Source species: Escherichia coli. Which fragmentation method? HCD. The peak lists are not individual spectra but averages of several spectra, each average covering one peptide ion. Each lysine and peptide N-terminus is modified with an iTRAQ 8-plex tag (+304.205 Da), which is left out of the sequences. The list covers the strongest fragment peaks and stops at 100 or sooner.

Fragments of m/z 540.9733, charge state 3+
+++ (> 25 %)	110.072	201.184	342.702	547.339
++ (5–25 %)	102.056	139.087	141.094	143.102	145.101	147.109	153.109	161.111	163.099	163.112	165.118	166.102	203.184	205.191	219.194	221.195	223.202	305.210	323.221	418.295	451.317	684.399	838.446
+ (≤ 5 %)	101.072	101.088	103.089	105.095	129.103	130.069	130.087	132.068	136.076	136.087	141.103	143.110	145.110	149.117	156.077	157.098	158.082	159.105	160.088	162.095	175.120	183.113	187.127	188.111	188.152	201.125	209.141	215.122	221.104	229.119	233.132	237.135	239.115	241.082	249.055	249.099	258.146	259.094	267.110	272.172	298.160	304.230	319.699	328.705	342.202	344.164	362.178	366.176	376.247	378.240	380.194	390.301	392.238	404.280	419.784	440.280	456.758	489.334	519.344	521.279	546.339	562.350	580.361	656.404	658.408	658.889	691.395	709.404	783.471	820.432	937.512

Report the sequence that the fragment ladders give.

The precursor sits at m/z 540.9733 with charge 3+, so the neutral mass is 1619.898 Da.

y ladder from the C-terminus, baseline water + proton = 19.018:
y1 451.317: +432.299 = K(+304.21)
y2 580.361: +129.044 = E
y3 709.404: +129.043 = E
y4 838.446: +129.042 = E
y5 937.512: +99.066 = V
The whole peptide (MH+) lies 683.39 above the last y ion, matching a gap (residues unknown)

b ions read from the N-terminal end; the starting point is a proton (1.007):
b1 418.295: +417.288 = L/I with the terminal +304.21
b2 547.339: +129.044 = E
b3 684.399: +137.060 = H
b4 783.471: +99.072 = V

The peptide comes out as LEHVEEEK, calculated mass 1619.898 Da. The ladders do not distinguish L from I.

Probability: 99%
Ion assignments: 110.072: H immonium | 547.339: b2 | 342.702: b3++ | 418.295: b1 | 451.317: y1 | 684.399: b3 | 305.210: whole tag | 838.446: y4 | 102.056: E immonium | 519.344: a2 | 580.361: y2 | 709.404: y3 | 209.141: int. HV-CO | 392.238: b4++ | 456.758: b5++ | 656.404: a3 | 267.110: int. EH | 259.094: int. EE | 229.119: int. VE | 201.125: int. VE-CO | 390.301: a1 | 820.432: y4-H2O | 937.512: y5 | 249.099: int. EH-H2O | 521.279: b6++ | 237.135: int. HV | 562.350: y2-H2O | 691.395: y3-H2O | 241.082: int. EE-H2O | 239.115: int. EH-CO | 366.176: int. EHV | 783.471: b4